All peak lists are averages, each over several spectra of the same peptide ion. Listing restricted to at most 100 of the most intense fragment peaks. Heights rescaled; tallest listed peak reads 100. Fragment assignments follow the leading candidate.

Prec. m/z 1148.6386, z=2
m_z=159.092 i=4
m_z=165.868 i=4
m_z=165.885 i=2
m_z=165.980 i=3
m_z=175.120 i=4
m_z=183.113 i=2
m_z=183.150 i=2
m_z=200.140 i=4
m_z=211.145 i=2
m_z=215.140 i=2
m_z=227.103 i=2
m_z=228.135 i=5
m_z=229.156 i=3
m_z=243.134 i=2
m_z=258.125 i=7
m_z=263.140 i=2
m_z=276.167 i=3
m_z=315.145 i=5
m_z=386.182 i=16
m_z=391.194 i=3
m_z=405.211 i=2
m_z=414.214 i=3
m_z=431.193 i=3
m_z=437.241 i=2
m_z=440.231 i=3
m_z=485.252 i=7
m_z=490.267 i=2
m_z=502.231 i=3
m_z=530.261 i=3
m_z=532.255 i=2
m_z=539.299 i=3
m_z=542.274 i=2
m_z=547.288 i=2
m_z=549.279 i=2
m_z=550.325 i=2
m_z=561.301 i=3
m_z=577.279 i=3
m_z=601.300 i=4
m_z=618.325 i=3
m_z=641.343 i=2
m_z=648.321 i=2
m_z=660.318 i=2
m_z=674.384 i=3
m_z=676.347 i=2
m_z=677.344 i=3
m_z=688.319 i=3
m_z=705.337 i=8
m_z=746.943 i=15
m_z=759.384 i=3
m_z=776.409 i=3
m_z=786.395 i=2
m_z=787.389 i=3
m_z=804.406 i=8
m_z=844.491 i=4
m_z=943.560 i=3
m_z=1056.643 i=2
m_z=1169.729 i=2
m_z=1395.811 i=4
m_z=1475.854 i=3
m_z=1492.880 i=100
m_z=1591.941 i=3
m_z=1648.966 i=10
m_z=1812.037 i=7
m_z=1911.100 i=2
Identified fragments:
* 1492.880 = y14
* 386.182 = b3
* 746.943 = y14++
* 1648.966 = y16
* 804.406 = b7
* 705.337 = b6
* 485.252 = b4
* 1812.037 = y17
* 258.125 = b2
* 228.135 = internal QV
* 315.145 = internal WQ
* 159.092 = Imm-W
* 175.120 = y1
* 844.491 = y8
* 200.140 = internal QV-CO
* 391.194 = internal QVY
* 1591.941 = y15
* 561.301 = y5
* 414.214 = internal WQV
* 577.279 = internal WQVY
* 943.560 = y9
* 1475.854 = y14-NH3
* 674.384 = y6
* 677.344 = a6
* 776.409 = a7
* 276.167 = y2
* 263.140 = internal VY
* 648.321 = b5
* 1056.643 = y10
* 1169.729 = y11
* 243.134 = internal EI
* 215.140 = internal EI-CO
* 1911.100 = y18
* 550.325 = internal PPEII
* 405.211 = y3
* 786.395 = b7-H2O
* 437.241 = internal PPEI
* 227.103 = internal PE
Putative peptide: AWQVYGVPPEIIVGIIGVETR
Conf.: high
Molecular formula: C108H170N26O29
Cleavages seen: 15 of 20
Source protein: Membrane-bound lytic murein transglycosylase B (mltB, P41052)
Residues: 144-164
Species: Escherichia coli
Order not fixed by the main ion series: A1-W2, P8-E10, G14-I15, G17-V18

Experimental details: Derived from Escherichia coli. The method of fragmentation was HCD.